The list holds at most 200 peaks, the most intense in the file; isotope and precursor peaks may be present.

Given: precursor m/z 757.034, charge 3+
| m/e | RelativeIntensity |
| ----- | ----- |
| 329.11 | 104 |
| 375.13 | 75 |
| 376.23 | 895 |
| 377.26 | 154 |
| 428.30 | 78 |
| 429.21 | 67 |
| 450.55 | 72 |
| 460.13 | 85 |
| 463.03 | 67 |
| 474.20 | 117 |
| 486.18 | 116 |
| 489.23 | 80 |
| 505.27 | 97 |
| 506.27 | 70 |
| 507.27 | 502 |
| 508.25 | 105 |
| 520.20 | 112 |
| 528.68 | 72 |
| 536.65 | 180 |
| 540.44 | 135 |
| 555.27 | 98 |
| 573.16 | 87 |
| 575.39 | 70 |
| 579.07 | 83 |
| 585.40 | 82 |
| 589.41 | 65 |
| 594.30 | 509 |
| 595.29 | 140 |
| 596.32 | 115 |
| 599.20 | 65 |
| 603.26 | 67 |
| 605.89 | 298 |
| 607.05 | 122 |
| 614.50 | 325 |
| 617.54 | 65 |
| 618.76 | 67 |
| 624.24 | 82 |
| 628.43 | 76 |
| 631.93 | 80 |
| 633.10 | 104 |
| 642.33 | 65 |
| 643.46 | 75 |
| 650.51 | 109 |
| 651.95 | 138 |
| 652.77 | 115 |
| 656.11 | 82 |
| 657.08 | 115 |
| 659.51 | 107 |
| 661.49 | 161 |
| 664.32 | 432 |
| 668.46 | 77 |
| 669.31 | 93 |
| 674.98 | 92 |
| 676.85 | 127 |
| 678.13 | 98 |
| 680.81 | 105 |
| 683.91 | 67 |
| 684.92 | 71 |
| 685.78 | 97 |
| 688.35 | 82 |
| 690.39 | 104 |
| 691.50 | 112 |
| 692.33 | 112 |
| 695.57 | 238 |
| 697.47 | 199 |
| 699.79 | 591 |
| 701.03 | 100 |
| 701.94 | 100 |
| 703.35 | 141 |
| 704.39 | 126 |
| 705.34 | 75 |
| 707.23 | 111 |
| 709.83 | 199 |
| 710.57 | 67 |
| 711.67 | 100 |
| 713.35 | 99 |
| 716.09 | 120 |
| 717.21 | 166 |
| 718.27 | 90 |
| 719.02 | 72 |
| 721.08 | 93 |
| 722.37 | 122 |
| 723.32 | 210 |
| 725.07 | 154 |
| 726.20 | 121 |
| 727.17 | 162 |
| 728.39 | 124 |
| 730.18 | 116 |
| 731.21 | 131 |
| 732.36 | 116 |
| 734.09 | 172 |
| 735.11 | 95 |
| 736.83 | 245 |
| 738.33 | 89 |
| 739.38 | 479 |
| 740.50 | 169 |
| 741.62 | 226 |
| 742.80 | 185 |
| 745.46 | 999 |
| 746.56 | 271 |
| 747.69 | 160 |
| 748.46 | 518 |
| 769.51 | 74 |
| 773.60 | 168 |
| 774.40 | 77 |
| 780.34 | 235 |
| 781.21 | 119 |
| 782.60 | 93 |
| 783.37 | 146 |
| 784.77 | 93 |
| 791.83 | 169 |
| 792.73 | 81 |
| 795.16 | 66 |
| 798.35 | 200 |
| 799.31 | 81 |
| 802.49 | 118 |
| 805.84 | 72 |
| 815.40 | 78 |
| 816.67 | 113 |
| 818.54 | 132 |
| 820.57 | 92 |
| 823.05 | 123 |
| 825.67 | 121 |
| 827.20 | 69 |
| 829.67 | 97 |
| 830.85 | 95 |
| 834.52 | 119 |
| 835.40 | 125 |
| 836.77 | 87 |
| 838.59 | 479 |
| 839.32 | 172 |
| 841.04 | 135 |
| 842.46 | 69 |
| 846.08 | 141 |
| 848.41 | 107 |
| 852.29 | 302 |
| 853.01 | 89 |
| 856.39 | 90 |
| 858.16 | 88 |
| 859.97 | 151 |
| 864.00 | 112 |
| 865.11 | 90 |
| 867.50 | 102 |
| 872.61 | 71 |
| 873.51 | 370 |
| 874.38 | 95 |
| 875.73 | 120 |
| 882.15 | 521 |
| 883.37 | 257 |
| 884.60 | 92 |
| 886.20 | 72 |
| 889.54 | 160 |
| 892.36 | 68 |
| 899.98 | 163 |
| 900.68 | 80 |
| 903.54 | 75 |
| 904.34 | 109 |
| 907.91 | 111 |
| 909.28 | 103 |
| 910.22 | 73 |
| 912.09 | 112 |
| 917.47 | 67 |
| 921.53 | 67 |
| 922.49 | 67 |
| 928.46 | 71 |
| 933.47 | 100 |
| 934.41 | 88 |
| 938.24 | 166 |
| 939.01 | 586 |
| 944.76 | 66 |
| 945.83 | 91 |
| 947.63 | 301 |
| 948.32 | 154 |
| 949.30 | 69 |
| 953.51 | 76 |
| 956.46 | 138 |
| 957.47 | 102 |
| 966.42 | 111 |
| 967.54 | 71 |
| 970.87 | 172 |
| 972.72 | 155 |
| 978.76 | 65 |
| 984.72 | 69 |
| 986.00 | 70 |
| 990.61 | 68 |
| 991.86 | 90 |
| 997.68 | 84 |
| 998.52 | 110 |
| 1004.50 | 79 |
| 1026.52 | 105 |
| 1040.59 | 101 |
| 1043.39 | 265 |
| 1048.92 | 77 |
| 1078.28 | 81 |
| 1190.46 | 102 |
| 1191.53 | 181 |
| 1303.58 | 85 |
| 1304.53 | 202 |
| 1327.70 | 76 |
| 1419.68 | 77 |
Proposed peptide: ELGGESNFGDALLDAGESMK[+229.1629] (very strong)
Modified residues: a TMT 6/10/11-plex tag on K20
Bonds covered: 10 of 19
Protein: Endophilin-A2 (SH3GL1, Q99961)
Organism: Homo sapiens
Order not fixed by the main ion series: E1-E5, F8-L12, D14-A15
Assigned peaks: y1+ 376.23 | y1+ isotope 377.26 | b5+ 486.18 | y2-H2O+ 489.23 | y2+ 507.27 | y2+ isotope 508.25 | b6+ 573.16 | y3+ 594.30 | y3+ isotope 595.29 | y4+ 723.32 | b15++ 745.46 | y5+ 780.34 | y5+ isotope 781.21 | y13++ 791.83 | b17++ 838.59 | b18++ 882.15 | y15++ 892.36 | b19++ 947.63 | y7+ 966.42 | y7+ isotope 967.54 | b12+ 1190.46 | b13+ 1303.58

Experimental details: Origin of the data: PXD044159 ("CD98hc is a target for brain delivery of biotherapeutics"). The biological source of the sample is Homo sapiens. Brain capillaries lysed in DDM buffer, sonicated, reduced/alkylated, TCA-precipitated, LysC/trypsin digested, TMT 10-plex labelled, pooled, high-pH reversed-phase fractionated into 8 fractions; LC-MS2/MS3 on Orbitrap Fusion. The proteins were cleaved with trypsin. The instrument in this experiment was Orbitrap Fusion; ions were fragmented by CID. Expect fragment mass errors of up to 0.5 m/z.